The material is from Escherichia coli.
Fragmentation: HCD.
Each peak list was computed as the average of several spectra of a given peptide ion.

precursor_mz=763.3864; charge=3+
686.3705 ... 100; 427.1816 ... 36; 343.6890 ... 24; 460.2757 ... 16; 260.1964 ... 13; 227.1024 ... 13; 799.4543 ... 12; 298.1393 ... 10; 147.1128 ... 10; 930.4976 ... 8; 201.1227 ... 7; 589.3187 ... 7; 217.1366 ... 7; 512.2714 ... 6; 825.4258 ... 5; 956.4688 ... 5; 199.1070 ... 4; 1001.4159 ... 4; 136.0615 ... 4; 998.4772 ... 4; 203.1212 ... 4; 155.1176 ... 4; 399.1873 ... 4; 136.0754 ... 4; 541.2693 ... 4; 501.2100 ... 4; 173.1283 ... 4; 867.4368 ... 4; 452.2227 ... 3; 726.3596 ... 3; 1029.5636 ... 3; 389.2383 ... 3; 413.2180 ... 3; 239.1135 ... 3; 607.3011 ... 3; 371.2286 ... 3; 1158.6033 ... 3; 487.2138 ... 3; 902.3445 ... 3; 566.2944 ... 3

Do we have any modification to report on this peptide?
Yes, the peptide carries oxidation on M1 and oxidation on M5.

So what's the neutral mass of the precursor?
Evaluating 3 × (m/z − 1.00728) gives 2287.137 Da.

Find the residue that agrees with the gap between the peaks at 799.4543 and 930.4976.
Between the peaks lies a gap of 131.0433, matching methionine (M), for which the residue mass is 131.0405.

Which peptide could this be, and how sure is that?
M[Oxidation]VRDM[Oxidation]KHTVEVMIPEAEIK, probable

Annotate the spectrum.
686.3705: y6; 427.1816: internal PEAE; 343.6890: y6²⁺; 460.2757: y4; 260.1964: y2; 227.1024: internal PE; 799.4543: y7; 298.1393: internal PEA; 147.1128: y1; 930.4976: y8; 201.1227: internal TV; 589.3187: y5; 199.1070: internal PE-CO; 501.2100: b4-NH3; 173.1283: internal TV-CO; 1029.5636: y9; 389.2383: y3; 239.1135: internal HT; 371.2286: y3-H2O; 1158.6033: y10

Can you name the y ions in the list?
y1, y2, y3, y4, y5, y6, y7, y8, y9 and y10.

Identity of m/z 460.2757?
m/z 460.2757 represents y4, namely the last 4 residues (AEIK), charge 1+.

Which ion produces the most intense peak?
The ion observed at m/z 686.3705 is y6. It represents the last 6 residues (PEAEIK), charge 1+.